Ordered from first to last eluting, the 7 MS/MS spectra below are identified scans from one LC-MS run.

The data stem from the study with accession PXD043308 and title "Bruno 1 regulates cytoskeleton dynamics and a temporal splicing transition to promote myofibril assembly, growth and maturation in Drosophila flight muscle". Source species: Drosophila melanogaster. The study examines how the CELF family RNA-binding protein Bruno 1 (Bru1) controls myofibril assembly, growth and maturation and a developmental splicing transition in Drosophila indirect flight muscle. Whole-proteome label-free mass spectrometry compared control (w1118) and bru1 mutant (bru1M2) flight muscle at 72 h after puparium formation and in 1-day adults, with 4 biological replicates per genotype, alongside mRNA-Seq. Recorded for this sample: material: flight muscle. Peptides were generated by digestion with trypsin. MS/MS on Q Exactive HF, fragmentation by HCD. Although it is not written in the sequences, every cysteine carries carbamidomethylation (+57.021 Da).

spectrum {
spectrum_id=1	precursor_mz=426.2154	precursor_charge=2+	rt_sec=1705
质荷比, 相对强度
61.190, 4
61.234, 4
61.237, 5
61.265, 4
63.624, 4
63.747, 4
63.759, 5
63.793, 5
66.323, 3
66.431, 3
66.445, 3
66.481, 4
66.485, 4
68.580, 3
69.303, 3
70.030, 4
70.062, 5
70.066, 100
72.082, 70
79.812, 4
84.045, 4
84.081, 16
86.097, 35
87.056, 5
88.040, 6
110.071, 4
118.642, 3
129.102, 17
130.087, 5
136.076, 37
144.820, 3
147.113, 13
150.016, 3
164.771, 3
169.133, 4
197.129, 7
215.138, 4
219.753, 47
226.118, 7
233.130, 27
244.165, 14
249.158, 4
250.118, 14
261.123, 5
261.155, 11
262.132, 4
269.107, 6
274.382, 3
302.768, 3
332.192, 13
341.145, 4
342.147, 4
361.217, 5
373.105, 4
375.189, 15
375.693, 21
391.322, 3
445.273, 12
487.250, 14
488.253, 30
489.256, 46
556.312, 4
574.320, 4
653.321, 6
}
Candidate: NYELANK (prob. 98%)
PTMs: none
Bonds covered: 5 of 6
Protein's organism: Drosophila melanogaster
Ions assigned:
ion	m/z
imm(Y)	136.076
imm(L/I)	86.097
y1-H2O+	129.102
imm(K-NH3)	84.081
a2+	250.118
y3+	332.192
y1+	147.113
y4+	445.273
y2+	261.155
a1+	87.056
y1-NH3+	130.087
y5-H2O+	556.312
y5+	574.320
imm(E-H2O)	84.045

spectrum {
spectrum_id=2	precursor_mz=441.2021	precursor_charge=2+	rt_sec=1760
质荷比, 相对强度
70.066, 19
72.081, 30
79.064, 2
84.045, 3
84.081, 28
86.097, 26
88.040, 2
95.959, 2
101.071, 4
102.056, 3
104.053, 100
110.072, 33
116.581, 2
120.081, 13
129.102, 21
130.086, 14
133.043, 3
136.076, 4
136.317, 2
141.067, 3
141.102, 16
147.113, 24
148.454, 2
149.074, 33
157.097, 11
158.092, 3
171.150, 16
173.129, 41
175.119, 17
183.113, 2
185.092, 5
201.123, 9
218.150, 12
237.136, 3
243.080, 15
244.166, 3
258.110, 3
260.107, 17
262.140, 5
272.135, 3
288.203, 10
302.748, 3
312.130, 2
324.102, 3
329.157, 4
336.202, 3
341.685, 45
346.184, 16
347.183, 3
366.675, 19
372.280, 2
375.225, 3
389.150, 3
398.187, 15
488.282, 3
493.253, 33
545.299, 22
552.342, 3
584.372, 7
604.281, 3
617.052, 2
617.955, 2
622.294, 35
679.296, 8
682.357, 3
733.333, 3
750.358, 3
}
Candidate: MQEFGNR (prob. 99%)
PTMs: none
Bonds covered: 5 of 6
Protein's organism: Drosophila melanogaster
Ions assigned:
ion	m/z
imm(M)	104.053
y5+	622.294
y4+	493.253
y6-H2O++	366.675
b2+	260.107
y1+	175.119
y3+	346.184
b2-NH3+	243.080
imm(F)	120.081
imm(Q)	101.071
y3-NH3+	329.157
y1-NH3+	158.092
y6+	750.358
b3+	389.150
y5-H2O+	604.281
imm(E-H2O)	84.045
y2-NH3+	272.135
y6-NH3+	733.333
imm(E)	102.056

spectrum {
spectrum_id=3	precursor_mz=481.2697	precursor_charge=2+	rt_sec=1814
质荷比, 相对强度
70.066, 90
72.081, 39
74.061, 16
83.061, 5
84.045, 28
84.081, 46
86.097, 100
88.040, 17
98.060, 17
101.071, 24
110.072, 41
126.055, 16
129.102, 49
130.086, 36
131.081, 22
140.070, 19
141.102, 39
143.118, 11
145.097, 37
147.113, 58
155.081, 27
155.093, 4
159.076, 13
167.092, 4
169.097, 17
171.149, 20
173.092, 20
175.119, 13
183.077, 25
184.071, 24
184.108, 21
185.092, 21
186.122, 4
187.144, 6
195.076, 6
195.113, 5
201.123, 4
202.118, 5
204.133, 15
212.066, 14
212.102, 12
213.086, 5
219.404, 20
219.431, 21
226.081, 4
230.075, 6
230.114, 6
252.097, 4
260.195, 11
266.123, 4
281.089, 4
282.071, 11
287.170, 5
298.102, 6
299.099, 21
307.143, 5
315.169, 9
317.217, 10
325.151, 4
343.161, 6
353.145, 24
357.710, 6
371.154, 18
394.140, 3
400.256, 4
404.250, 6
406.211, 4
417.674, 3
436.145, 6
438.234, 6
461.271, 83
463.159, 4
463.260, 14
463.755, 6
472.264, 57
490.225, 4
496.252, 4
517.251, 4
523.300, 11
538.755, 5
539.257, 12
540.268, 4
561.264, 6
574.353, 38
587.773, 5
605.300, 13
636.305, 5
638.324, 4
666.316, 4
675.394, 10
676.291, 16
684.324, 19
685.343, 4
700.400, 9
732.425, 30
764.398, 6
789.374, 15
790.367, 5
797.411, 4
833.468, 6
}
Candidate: QTGTLGSGIK (prob. 99%)
PTMs: none
Bonds covered: 9 of 9
Ions assigned:
ion	m/z
imm(L/I)	86.097
y5+	461.271
y1+	147.113
precursor-H2O++	472.264
y1-H2O+	129.102
imm(K-NH3)	84.081
y6+	574.353
y1-NH3+	130.086
y8+	732.425
imm(Q-NH3)	84.045
a1+	101.071
b8-H2O+	684.324
b4-NH3+	371.154
imm(T)	74.061
b2-H2O+	212.102
y2+	260.195
y3+	317.217
y7+	675.394
y4+	404.250
b2+	230.114
y9+	833.468
y8-H2O++	357.710
b2-NH3+	213.086
a2+	202.118
b9-H2O+	797.411
b6-H2O+	540.268

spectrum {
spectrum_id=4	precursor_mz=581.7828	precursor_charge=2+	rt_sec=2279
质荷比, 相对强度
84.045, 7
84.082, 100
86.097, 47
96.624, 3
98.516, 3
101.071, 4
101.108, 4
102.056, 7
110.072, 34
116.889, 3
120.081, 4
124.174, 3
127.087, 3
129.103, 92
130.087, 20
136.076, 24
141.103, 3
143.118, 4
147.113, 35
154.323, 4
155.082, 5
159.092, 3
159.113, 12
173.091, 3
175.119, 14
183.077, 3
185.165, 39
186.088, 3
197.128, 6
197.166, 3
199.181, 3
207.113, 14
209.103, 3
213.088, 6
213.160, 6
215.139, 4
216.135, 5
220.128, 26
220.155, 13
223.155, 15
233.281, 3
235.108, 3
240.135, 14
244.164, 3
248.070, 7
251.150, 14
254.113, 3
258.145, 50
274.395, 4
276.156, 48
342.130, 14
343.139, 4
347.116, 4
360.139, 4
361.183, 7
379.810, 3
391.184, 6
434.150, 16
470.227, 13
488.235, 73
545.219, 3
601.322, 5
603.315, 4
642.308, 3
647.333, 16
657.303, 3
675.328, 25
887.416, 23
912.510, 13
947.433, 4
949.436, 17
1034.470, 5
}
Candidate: KSCWIPDEK (prob. 99%)
PTMs: only the fixed ones
Bonds covered: 7 of 8
Ions assigned:
ion	m/z
imm(K-NH3)	84.082
y1-H2O+	129.103
y4+	488.235
y2-H2O+	258.145
y2+	276.156
imm(L/I)	86.097
y1+	147.113
b5+	675.328
b7+	887.416
y1-NH3+	130.087
a5+	647.333
int. SCW	434.150
int. PDE	342.130
y4-H2O+	470.227
imm(E-H2O)	84.045
imm(E)	102.056
y3+	391.184
y5+	601.322
y8+	1034.470
b2+	216.135
a1+	101.108
y7+	947.433
b4-NH3+	545.219
imm(W)	159.092

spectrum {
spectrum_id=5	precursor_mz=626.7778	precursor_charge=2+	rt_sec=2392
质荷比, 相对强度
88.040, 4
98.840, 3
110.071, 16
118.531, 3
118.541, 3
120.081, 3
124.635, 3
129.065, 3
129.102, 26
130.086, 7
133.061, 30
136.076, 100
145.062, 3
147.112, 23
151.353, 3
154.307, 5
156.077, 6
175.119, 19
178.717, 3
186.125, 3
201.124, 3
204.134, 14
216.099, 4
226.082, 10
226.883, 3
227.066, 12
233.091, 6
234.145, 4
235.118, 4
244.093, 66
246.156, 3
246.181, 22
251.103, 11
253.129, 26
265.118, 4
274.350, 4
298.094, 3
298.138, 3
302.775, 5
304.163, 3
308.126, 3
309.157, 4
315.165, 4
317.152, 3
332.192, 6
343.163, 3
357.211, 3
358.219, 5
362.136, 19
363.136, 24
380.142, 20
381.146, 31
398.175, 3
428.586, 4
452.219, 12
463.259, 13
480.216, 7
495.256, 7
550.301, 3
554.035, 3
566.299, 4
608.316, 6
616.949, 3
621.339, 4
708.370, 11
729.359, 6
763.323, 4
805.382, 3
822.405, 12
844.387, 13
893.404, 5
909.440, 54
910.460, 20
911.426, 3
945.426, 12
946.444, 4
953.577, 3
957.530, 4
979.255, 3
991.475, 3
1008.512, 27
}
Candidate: SGYTDYAYQGK (prob. 99%)
PTMs: none
Bonds covered: 9 of 10
Protein's organism: Drosophila melanogaster
Ions assigned:
ion	m/z
imm(Y)	136.076
y1-H2O+	129.102
y1+	147.112
y2+	204.134
y7+	844.387
y8+	945.426
y4+	495.256
y1-NH3+	130.086
y3+	332.192
y6+	729.359
y5+	566.299
y3-NH3+	315.165
imm(D)	88.040
b3+	308.126
y2-H2O+	186.125
b2+	145.062
Probable co-eluting peptide: DQVSNSAFVER (2+), giving y1+ 175.119, b2+ 244.093, y2+ 304.163, b3+ 343.163, y4+ 550.301, y5+ 621.339, y6+ 708.370, y8+ 909.440, y9+ 1008.512

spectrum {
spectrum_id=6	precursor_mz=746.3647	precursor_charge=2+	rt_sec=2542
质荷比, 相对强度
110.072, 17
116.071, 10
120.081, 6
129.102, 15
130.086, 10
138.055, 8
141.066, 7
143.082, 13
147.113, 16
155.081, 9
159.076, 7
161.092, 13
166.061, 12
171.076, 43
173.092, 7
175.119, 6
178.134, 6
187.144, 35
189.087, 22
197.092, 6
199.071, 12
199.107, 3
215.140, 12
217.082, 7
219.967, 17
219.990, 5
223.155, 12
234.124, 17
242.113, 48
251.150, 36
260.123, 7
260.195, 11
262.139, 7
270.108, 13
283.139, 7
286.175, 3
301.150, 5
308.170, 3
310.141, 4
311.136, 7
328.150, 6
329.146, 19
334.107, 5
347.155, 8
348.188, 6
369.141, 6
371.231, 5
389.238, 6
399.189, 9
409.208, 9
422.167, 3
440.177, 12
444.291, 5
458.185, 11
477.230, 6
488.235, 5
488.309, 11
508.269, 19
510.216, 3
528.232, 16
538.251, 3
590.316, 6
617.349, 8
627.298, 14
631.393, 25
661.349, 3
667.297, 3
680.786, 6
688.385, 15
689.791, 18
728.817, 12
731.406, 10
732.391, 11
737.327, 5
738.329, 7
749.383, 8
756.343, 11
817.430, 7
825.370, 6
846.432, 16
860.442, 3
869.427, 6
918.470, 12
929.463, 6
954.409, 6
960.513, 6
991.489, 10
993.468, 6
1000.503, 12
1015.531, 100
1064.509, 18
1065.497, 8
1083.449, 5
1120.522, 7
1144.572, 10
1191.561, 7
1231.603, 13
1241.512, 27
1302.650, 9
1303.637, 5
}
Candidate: ATQAEMQAALESNK (prob. 90%)
PTMs: none
Bonds covered: 11 of 13
Ions assigned:
ion	m/z
y1+	147.113
y1-H2O+	129.102
y7+	732.391
y1-NH3+	130.086
y9+	991.489
b2-H2O+	155.081
b2+	173.092
y10+	1120.522
y11+	1191.561
b3-H2O+	283.139
y3+	348.188
y4+	477.230
y5+	590.316
b3+	301.150
y6+	661.349
y8+	860.442
Probable co-eluting peptide: STASEPTEAEVELK (2+), giving b2+ 189.087, b3+ 260.123, y2+ 260.195, b4+ 347.155, y3+ 389.238, y4+ 488.309, y5+ 617.349, y6+ 688.385, y7+ 817.430, y9+ 1015.531, y10+ 1144.572, y11+ 1231.603

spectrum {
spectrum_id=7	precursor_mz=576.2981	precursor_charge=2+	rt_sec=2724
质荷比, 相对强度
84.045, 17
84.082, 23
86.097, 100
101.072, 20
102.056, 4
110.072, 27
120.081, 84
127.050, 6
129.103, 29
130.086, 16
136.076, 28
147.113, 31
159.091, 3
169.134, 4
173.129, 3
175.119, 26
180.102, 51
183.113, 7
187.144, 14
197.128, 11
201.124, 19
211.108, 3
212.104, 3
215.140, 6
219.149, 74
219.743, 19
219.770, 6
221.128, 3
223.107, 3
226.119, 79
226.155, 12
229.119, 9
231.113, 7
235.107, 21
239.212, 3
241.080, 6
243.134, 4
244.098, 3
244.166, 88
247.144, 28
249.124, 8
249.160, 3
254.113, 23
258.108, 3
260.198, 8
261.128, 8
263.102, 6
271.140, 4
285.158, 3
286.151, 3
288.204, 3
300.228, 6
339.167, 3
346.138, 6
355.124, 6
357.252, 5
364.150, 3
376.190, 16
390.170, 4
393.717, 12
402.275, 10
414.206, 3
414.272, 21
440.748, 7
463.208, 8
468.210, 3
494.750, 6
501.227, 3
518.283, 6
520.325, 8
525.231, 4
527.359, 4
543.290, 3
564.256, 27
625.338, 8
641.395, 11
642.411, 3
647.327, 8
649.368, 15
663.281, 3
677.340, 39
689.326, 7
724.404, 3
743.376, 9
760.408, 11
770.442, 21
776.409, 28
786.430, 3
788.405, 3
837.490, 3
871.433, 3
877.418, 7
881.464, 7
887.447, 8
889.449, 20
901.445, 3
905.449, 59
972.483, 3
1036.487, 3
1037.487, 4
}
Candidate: FVEVLTCQR (prob. 99%)
PTMs: only the fixed ones
Bonds covered: 6 of 8
Protein's organism: Drosophila melanogaster
Ions assigned:
ion	m/z
imm(L/I)	86.097
imm(F)	120.081
a2+	219.149
y7+	905.449
y5+	677.340
b2+	247.144
y6+	776.409
y4+	564.256
y1+	175.119
imm(Q)	101.072
imm(E-H2O)	84.045
b3+	376.190
y3+	463.208
y7-H2O+	887.447
imm(E)	102.056
y2-NH3+	286.151
Probable co-eluting peptide: IM(ox)ELEEELK (2+), giving y1+ 147.113, y2+ 260.198, b2+ 261.128, b3+ 390.170, y4+ 518.283, y5+ 647.327, y6+ 760.408, y7+ 889.449, y8+ 1036.487